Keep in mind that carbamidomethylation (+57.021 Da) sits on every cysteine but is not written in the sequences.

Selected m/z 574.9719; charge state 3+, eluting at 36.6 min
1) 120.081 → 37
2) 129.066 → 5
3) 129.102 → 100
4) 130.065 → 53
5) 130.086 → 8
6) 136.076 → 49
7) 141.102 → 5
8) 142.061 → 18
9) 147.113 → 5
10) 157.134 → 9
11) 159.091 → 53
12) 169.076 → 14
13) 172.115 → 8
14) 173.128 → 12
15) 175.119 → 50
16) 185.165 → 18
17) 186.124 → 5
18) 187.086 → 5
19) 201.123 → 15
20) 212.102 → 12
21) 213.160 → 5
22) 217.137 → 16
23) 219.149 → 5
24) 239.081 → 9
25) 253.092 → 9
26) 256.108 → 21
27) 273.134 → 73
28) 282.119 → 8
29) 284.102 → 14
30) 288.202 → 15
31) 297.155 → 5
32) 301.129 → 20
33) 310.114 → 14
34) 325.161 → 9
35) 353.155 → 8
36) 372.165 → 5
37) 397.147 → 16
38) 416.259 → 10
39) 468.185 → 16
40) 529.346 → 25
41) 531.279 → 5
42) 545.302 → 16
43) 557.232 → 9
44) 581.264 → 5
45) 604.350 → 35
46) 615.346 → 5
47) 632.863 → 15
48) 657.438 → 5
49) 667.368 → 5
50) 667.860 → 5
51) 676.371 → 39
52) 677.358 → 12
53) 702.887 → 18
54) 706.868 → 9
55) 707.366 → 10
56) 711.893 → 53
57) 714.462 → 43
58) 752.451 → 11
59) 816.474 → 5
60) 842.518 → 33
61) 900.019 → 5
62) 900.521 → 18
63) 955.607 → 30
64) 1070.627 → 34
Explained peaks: imm(W) at 159.091 | y1+ at 175.119 | GK internal at 186.124 | HD internal at 253.092 | a2+ at 273.134 | SGH internal at 282.119 | b2-NH3+ at 284.102 | y2+ at 288.202 | b2+ at 301.129 | GHD internal at 310.114 | ASGH internal at 353.155 | b3+ at 372.165 | SGHD internal at 397.147 | y3+ at 416.259 | y4+ at 529.346 | y10++ at 604.350 | y11++ at 632.863 | y5+ at 657.438 | y12-H2O++ at 667.368 | y12-NH3++ at 667.860 | y12++ at 676.371 | y13-H2O++ at 702.887 | y13++ at 711.893 | y6+ at 714.462 | y7+ at 842.518 | y8+ at 955.607 | y9+ at 1070.627
Best match: NWASGHDLQGKLQLR
Certainty: confident, 99%
Mods: none; Elemental formula: C75H119N25O22; Theoretical neutral mass: 1721.8962 Da; Explained intensity: 53%; Backbone bonds with an ion: 13 of 14; Taxon: Homo sapiens

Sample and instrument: Organism of origin: Homo sapiens. The sample: clinical group: rheumatoid arthritis; material: CD14+ monocytes; method: LC-MS/MS Q Exactive. Digested with trypsin. How were the ions fragmented? By HCD.